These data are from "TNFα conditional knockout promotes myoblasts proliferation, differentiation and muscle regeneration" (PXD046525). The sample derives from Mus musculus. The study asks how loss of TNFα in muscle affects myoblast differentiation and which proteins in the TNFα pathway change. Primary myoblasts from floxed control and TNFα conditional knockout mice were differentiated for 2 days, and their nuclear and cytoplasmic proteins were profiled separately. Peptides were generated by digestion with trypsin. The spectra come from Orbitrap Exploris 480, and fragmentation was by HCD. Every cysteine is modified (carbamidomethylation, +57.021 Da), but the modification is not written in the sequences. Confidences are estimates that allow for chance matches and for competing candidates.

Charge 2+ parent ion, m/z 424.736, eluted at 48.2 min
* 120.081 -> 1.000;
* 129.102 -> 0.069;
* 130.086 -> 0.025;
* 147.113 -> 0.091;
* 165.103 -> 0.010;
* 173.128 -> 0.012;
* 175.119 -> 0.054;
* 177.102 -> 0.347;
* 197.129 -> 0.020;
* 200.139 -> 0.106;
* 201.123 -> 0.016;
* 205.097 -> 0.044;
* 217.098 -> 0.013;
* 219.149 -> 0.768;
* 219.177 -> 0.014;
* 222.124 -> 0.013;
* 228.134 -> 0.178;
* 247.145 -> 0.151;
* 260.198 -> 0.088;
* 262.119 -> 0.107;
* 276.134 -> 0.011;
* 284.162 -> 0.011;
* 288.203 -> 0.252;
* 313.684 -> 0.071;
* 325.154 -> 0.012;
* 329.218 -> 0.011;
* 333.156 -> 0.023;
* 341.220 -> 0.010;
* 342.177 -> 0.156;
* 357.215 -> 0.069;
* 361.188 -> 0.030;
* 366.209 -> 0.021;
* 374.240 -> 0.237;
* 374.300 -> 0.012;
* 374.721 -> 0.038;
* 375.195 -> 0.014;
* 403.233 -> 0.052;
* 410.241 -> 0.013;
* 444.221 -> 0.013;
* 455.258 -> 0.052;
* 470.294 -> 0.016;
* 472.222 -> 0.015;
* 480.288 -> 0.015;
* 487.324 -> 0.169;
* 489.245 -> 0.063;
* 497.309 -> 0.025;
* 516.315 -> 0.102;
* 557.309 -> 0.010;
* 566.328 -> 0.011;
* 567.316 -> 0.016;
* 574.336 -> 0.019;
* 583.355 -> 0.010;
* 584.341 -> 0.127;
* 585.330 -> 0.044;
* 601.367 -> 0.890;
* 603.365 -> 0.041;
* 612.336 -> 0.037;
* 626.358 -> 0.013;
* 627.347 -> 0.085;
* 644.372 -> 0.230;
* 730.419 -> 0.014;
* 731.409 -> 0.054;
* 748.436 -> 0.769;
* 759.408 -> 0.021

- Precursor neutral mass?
  Take the m/z, subtract 1.00728, multiply what remains by 2, and you get 847.457 Da.

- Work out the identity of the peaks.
    120.081 F immonium
  175.119 y1
  177.102 a2
  205.097 b2
  288.203 y2
  313.684 y5-H2O^2+
  333.156 b3
  403.233 y3
  516.315 y4
  626.358 y5-H2O
  627.347 y5-NH3
  644.372 y5

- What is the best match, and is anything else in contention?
  GFQLDIR
Confidence: 95%

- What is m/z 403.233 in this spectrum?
  The annotation at m/z 403.233 is y3, which stands for the last 3 residues (DIR), charge 1+.

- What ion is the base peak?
  Ion F immonium is the peak at m/z 120.081: the immonium ion of phenylalanine.

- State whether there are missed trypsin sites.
  Count: 0.